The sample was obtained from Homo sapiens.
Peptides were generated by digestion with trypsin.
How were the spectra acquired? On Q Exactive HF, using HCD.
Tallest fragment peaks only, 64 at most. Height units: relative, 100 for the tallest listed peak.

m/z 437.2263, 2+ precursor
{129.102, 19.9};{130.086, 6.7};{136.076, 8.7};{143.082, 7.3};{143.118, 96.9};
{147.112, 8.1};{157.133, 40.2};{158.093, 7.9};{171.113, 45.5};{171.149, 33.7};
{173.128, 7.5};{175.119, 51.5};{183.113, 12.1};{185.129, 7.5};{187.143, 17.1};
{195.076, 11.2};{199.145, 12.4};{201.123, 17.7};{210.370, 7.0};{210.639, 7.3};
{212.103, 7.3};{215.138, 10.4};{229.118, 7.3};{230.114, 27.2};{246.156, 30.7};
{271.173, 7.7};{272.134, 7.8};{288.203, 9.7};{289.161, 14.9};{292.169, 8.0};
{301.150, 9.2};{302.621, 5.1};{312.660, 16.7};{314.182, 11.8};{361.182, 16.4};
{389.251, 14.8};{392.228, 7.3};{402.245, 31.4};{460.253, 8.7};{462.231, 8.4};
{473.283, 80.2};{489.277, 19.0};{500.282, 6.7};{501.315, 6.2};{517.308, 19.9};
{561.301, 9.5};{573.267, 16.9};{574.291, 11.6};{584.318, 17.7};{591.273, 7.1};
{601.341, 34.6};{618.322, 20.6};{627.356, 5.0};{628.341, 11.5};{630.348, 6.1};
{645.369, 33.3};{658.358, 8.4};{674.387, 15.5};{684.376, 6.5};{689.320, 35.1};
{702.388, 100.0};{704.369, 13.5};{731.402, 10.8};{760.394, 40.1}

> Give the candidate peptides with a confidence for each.
ALDNVDAR
Match confidence: confident, 99%

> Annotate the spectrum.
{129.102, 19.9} [n/a];{130.086, 6.7} [n/a];{136.076, 8.7} [n/a];{143.082, 7.3} [n/a];{143.118, 96.9} [n/a];
{147.112, 8.1} [n/a];{157.133, 40.2} [a2];{158.093, 7.9} [y1-NH3];{171.113, 45.5} [n/a];{171.149, 33.7} [n/a];
{173.128, 7.5} [n/a];{175.119, 51.5} [y1];{183.113, 12.1} [n/a];{185.129, 7.5} [b2];{187.143, 17.1} [n/a];
{195.076, 11.2} [n/a];{199.145, 12.4} [n/a];{201.123, 17.7} [n/a];{210.370, 7.0} [n/a];{210.639, 7.3} [n/a];
{212.103, 7.3} [n/a];{215.138, 10.4} [n/a];{229.118, 7.3} [n/a];{230.114, 27.2} [n/a];{246.156, 30.7} [y2];
{271.173, 7.7} [n/a];{272.134, 7.8} [n/a];{288.203, 9.7} [n/a];{289.161, 14.9} [n/a];{292.169, 8.0} [n/a];
{301.150, 9.2} [n/a];{302.621, 5.1} [n/a];{312.660, 16.7} [n/a];{314.182, 11.8} [n/a];{361.182, 16.4} [y3];
{389.251, 14.8} [n/a];{392.228, 7.3} [n/a];{402.245, 31.4} [n/a];{460.253, 8.7} [y4];{462.231, 8.4} [n/a];
{473.283, 80.2} [n/a];{489.277, 19.0} [n/a];{500.282, 6.7} [n/a];{501.315, 6.2} [n/a];{517.308, 19.9} [n/a];
{561.301, 9.5} [n/a];{573.267, 16.9} [n/a];{574.291, 11.6} [y5];{584.318, 17.7} [n/a];{591.273, 7.1} [n/a];
{601.341, 34.6} [n/a];{618.322, 20.6} [n/a];{627.356, 5.0} [n/a];{628.341, 11.5} [n/a];{630.348, 6.1} [n/a];
{645.369, 33.3} [n/a];{658.358, 8.4} [n/a];{674.387, 15.5} [n/a];{684.376, 6.5} [n/a];{689.320, 35.1} [y6];
{702.388, 100.0} [n/a];{704.369, 13.5} [n/a];{731.402, 10.8} [n/a];{760.394, 40.1} [n/a]